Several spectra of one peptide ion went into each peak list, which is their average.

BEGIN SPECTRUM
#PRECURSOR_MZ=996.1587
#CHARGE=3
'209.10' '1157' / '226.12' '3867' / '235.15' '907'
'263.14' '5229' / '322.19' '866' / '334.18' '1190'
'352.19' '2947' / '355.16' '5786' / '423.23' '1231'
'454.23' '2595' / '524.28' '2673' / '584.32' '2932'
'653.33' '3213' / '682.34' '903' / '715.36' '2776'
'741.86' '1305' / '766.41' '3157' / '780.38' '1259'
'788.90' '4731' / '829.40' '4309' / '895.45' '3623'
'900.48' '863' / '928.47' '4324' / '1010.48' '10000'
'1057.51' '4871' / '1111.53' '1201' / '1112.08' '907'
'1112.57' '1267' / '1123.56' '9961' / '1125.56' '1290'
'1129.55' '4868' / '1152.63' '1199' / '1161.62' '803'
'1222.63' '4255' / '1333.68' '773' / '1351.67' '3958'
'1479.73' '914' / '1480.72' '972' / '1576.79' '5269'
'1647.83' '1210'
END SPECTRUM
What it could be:
* HKAHYVLM[+15.9949]N[+0.9840]VEAPQEVIDELETTFR, secure
Modifications: oxidation on M8 and deamidation on N9 | Molecular formula: C132H204N34O43S | Calculated monoisotopic mass: 2985.4542 Da | Protein match: Small ribosomal subunit protein bS6 (rpsF, P02358) | Protein's organism: Escherichia coli | Order taken from the database: H1-N9, V10-E11, F24-R25
What each peak is: {"209.10": "int. AH", "226.12": "int. PQ", "235.15": "int. YV-CO", "263.14": "int. YV", "322.19": "y2+", "355.16": "int. PQE", "423.23": "y3+", "454.23": "int. PQEV", "524.28": "y4+", "653.33": "y5+", "682.34": "int. PQEVID", "766.41": "y6+", "780.38": "y13-NH3++", "788.90": "y13++", "895.45": "y7+", "1010.48": "y8+", "1111.53": "b9+", "1123.56": "y9+", "1222.63": "y10+", "1351.67": "y11+", "1479.73": "y12+", "1480.72": "y12+ M+1", "1576.79": "y13+", "1647.83": "y14+"}

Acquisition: Species sampled: Escherichia coli. Fragmentation by HCD.